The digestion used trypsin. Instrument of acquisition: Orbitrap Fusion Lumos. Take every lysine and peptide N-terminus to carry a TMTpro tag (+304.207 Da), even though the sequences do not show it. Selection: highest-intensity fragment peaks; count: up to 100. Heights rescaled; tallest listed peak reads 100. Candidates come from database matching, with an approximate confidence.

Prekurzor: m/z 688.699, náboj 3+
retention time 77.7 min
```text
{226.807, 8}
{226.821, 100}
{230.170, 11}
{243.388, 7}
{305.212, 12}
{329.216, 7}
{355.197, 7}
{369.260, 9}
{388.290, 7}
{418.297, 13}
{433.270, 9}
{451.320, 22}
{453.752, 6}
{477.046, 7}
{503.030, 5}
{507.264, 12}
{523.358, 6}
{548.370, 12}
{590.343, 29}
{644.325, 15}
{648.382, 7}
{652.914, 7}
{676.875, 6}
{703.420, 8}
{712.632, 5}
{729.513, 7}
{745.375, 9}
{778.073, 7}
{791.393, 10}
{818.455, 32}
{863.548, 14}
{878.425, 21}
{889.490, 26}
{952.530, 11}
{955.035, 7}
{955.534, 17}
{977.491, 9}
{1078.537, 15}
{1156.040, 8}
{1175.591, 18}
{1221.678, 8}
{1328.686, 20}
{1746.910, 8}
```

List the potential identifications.
LGDLDAPTVSFHFANR - 99%

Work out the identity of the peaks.
tag ion (305.212), b1 (418.297), y4 (507.264), b3 (590.343), y5 (644.325), b4 (703.420), y6 (791.393), b5 (818.455), y7 (878.425), b6 (889.490), y8 (977.491), y9 (1078.537), y10 (1175.591)

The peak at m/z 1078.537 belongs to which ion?
Ion y9 is the peak at m/z 1078.537: the last 9 residues (TVSFHFANR), charge 1+.

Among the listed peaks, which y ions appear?
y4, y5, y6, y7, y8, y9 and y10.

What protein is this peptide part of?
beta-N-acetylhexosaminidase (bglX2, Q6MRE1), residues 96 to 111.